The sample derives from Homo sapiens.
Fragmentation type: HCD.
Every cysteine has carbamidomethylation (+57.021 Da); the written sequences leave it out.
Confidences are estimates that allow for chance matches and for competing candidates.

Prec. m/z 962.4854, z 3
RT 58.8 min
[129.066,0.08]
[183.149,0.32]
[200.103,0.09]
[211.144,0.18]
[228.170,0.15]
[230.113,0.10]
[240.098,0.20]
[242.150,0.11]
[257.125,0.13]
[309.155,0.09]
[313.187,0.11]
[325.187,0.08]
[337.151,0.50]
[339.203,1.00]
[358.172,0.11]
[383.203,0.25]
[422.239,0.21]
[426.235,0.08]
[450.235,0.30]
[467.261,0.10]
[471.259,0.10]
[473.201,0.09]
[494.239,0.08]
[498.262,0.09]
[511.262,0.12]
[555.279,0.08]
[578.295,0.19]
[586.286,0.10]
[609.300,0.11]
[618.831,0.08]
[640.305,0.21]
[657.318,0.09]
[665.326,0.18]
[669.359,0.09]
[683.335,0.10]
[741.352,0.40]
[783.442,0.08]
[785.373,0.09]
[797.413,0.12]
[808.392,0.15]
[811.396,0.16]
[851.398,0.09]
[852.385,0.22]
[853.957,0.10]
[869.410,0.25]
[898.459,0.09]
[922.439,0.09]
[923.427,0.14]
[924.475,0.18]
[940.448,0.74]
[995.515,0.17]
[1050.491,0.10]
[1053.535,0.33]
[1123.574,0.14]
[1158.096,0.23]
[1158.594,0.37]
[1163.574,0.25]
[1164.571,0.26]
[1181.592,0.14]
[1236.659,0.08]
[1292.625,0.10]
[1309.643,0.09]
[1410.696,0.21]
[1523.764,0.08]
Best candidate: (pyro)-QQPLQSEQQLAQLTQQLAQTEQHLN (confidence 99%)
Modifications: cyclisation to pyroglutamate on the N-terminus
Monoisotopic mass: 2884.4315 Da
Error: +1.0 ppm
Backbone bonds with an ion: 17 of 24
Protein match: Coiled-coil domain-containing protein 107 (CCDC107, Q8WV48)
Precursor neutral mass: 2884.434 Da
Order not shown by the fragments: Q1-Q2, E7-Q9, A11-L13, H23-N25
Fragment assignments:
[129.066,0.08] <?>
[183.149,0.32] <internal PL-CO>
[200.103,0.09] <internal AQ>
[211.144,0.18] <internal PL>
[228.170,0.15] <?>
[230.113,0.10] <internal TQ>
[240.098,0.20] <b2>
[242.150,0.11] <internal LQ>
[257.125,0.13] <internal QQ>
[309.155,0.09] <a3>
[313.187,0.11] <internal QLA>
[325.187,0.08] <?>
[337.151,0.50] <b3>
[339.203,1.00] <internal QPL>
[358.172,0.11] <internal TQQ>
[383.203,0.25] <y3>
[422.239,0.21] <a4>
[426.235,0.08] <internal PLQS>
[450.235,0.30] <b4>
[467.261,0.10] <internal QPLQ>
[471.259,0.10] <internal QLTQ>
[473.201,0.09] <internal QSEQ>
[494.239,0.08] <y4-NH3>
[498.262,0.09] <?>
[511.262,0.12] <y4>
[555.279,0.08] <internal PLQSE>
[578.295,0.19] <b5>
[586.286,0.10] <?>
[609.300,0.11] <?>
[618.831,0.08] <?>
[640.305,0.21] <y5>
[657.318,0.09] <?>
[665.326,0.18] <b6>
[669.359,0.09] <?>
[683.335,0.10] <internal PLQSEQ>
[741.352,0.40] <y6>
[783.442,0.08] <?>
[785.373,0.09] <?>
[797.413,0.12] <?>
[808.392,0.15] <?>
[811.396,0.16] <?>
[851.398,0.09] <y7-H2O>
[852.385,0.22] <y7-NH3>
[853.957,0.10] <?>
[869.410,0.25] <y7>
[898.459,0.09] <?>
[922.439,0.09] <?>
[923.427,0.14] <y8-NH3>
[924.475,0.18] <?>
[940.448,0.74] <y8>
[995.515,0.17] <?>
[1050.491,0.10] <b9>
[1053.535,0.33] <y9>
[1123.574,0.14] <?>
[1158.096,0.23] <?>
[1158.594,0.37] <?>
[1163.574,0.25] <b10>
[1164.571,0.26] <y10-NH3>
[1181.592,0.14] <y10>
[1236.659,0.08] <?>
[1292.625,0.10] <y11-NH3>
[1309.643,0.09] <y11>
[1410.696,0.21] <y12>
[1523.764,0.08] <?>